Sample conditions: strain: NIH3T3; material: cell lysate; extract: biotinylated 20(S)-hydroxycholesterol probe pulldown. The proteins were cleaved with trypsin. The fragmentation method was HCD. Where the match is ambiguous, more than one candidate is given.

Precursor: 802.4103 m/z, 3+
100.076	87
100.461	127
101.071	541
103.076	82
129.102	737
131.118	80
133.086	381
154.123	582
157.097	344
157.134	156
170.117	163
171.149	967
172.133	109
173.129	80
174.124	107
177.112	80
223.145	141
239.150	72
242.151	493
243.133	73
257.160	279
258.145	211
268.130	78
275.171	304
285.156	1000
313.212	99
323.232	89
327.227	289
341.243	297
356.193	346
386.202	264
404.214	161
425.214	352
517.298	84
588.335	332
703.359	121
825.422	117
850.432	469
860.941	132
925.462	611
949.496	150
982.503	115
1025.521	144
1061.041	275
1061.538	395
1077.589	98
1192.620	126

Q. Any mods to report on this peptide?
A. Yes. Modification(s): carbamylation on the N-terminus.

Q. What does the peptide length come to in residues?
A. Its length is 21 residues.

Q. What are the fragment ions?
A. imm Q at 101.071, a1 at 129.102, b1 at 157.097, internal-IE at 243.133, a2 at 257.160, y2-NH3 at 258.145, b2-NH3 at 268.130, y2 at 275.171, b2 at 285.156, b3 at 356.193, y3-H2O at 386.202, y3 at 404.214, b4-H2O at 425.214, y4 at 517.298, y5 at 588.335, y6 at 703.359, y14^2 at 825.422, y7 at 850.432, y15^2 at 860.941, y16^2 at 925.462, y8 at 949.496, y18^2 at 1025.521, y19^2 at 1061.041, y19^2+i at 1061.538, y9 at 1077.589, y10 at 1192.620

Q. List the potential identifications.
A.
1. [Carbamyl]-LQASIEASQELDKVFDAIEQK (highly likely, 85%)
2. other (less likely, 15%)